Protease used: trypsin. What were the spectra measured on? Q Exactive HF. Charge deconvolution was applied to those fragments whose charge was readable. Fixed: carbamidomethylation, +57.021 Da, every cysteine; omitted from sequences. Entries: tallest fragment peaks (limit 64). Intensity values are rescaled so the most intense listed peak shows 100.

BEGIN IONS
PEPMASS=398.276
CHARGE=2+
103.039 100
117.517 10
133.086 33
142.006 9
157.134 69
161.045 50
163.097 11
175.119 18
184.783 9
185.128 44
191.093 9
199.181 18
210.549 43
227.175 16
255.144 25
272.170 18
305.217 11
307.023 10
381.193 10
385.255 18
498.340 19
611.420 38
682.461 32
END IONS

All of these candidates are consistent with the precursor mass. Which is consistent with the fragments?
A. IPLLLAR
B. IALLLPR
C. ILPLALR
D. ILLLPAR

B, which is IALLLPR. Matching b and y ions: 2 for A, 7 for B, 3 for C and 3 for D.

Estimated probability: 99%
Assignments: a2 157.134; y1 175.119; b2 185.128; int. LL-CO 199.181; int. LL 227.175; y2-NH3 255.144; y2 272.170; y3 385.255; y4 498.340; y5 611.420; y6 682.461